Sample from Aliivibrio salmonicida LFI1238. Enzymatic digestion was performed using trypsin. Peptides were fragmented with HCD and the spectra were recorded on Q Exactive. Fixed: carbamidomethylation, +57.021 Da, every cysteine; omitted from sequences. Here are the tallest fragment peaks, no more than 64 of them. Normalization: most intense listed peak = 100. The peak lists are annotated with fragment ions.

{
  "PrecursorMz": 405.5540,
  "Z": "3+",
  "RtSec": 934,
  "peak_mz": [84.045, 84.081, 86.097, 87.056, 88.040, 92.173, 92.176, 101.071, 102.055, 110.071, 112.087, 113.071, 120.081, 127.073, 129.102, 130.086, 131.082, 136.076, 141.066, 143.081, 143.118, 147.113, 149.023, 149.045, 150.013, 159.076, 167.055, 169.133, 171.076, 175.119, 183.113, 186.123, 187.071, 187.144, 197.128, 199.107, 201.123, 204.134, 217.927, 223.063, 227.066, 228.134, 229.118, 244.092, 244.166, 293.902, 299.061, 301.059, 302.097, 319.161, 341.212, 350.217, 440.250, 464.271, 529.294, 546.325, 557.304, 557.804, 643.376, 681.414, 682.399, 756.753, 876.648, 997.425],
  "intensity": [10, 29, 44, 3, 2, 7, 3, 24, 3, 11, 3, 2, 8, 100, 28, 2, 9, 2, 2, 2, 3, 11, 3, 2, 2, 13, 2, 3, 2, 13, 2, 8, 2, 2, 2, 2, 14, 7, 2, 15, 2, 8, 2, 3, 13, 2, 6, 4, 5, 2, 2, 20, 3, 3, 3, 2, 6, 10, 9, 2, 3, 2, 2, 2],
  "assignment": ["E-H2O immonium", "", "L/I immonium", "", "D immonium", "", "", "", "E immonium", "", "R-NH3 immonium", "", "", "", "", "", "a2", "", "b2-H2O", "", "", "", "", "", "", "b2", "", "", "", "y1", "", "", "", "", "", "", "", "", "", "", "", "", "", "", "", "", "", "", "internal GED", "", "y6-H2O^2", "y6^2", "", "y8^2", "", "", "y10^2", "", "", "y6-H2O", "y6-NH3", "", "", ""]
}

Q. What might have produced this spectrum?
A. TGEDIPISARR, 0.98

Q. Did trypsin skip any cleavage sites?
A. 1, C-terminal to R10.

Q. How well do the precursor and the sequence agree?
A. Against the calculated m/z of 405.5544, the error is -1.1 ppm.